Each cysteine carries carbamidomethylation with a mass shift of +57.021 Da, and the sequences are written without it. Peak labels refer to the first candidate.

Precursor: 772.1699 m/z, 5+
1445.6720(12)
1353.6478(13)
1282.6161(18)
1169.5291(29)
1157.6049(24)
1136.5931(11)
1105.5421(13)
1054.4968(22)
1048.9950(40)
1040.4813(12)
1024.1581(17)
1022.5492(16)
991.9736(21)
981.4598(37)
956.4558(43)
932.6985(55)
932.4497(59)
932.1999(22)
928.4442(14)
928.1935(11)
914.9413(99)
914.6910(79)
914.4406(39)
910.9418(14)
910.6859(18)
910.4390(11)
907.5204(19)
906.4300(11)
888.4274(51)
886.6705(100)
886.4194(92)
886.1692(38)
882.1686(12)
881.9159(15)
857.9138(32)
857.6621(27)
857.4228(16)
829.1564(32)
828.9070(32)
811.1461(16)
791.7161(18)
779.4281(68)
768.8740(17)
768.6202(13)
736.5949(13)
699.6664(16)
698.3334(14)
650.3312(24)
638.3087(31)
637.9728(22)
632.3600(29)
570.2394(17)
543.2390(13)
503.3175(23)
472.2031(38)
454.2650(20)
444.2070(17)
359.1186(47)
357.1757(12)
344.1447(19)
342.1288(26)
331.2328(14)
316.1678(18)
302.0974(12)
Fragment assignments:
331.2328: y3 +AIK
503.3175: y5 +TA
632.3600: y6 +E
779.4281: y7 +F
907.5204: y8 +K
454.2650: y8(2+)
1022.5492: y9 +D
1136.5931: y10 +N
650.3312: y11(2+) +Y
956.4558: y17(2+)
637.9728: y17(3+)
991.9736: y18(2+) +A
1048.9950: y19(2+) +N
699.6664: y19(3+)
1105.5421: y20(2+) +I
791.7161: y21(3+) +Y
981.4598: y26(3+)
1024.1581: y27(3+) +K
316.1678: b3 +MAI
1040.4813: y19-NH3(2+)
302.0974: internal-DDA
342.1288: internal-PED
344.1447: internal-IDD
357.1757: internal-DAGI
359.1186: internal-DDAG
570.2394: internal-PEDID
638.3087: y17(3+) M+1
Proposed peptide: MAIDDAGIKPEDIDYINAHGTSTEYNDKFETAAIK
Reliability: 90%
Alternative assignments: nothing close
Modifications: none
Chemical formula: C168H258N42O60S
Calculated monoisotopic mass: 3855.8149 Da
Error: -0.5 ppm
Bonds covered: 16 of 34
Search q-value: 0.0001
Protein's organism: Acetivibrio thermocellus
Neutral mass: 3855.813 Da

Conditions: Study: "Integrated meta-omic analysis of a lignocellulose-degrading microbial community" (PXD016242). Conditions of this sample: organism: SEM1b microbial consortium (Ruminiclostridium thermocellum, Coprothermobacter proteolyticus, Methanothermobacter thermautotrophicus and others); material: cells from culture; medium: spruce cellulose medium; time: 18 h. The proteins were cleaved with trypsin. How were the spectra acquired? On Q Exactive, using HCD.